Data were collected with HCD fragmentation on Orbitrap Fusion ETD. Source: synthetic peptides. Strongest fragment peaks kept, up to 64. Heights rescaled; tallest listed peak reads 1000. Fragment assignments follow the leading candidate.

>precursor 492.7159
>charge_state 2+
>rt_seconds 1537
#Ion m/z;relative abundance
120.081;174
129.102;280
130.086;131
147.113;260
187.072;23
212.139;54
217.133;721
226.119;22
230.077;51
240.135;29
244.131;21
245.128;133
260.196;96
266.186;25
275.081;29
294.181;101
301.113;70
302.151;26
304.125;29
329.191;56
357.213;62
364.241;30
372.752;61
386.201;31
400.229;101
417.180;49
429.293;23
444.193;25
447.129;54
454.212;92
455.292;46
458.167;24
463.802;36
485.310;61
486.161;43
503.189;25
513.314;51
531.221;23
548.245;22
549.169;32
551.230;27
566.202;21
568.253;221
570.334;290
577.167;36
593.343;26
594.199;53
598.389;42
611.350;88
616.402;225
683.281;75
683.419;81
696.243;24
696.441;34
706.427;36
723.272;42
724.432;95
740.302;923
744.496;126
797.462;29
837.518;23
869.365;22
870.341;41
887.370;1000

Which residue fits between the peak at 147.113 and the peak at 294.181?
The interval measures 147.068 and matches phenylalanine (F), residue mass 147.068.

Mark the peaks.
887.370 -> y7; 740.302 -> y6; 217.133 -> a2; 129.102 -> y1-H2O; 147.113 -> y1; 568.253 -> y4; 120.081 -> immonium F; 245.128 -> b2; 130.086 -> y1-NH3; 294.181 -> y2; 454.212 -> y3; 683.281 -> y5; 447.129 -> GDNC(cam) internal; 230.077 -> DN internal; 417.180 -> b4; 723.272 -> y6-NH3; 870.341 -> y7-NH3; 275.081 -> NC(cam) internal; 551.230 -> y4-NH3; 302.151 -> b3; 444.193 -> y7++; 531.221 -> b5; 869.365 -> y7-H2O

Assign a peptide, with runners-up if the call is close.
PFGDNC(cam)FK
Assignment confidence: firm

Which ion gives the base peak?
The peak at m/z 887.370 is assigned to y7, which represents the last 7 residues (FGDNCFK), charge 1+.

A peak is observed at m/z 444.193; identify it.
For m/z 444.193, the assignment is y7++: the last 7 residues (FGDNCFK), charge 2+.

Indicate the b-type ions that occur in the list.
b2, b3, b4 and b5.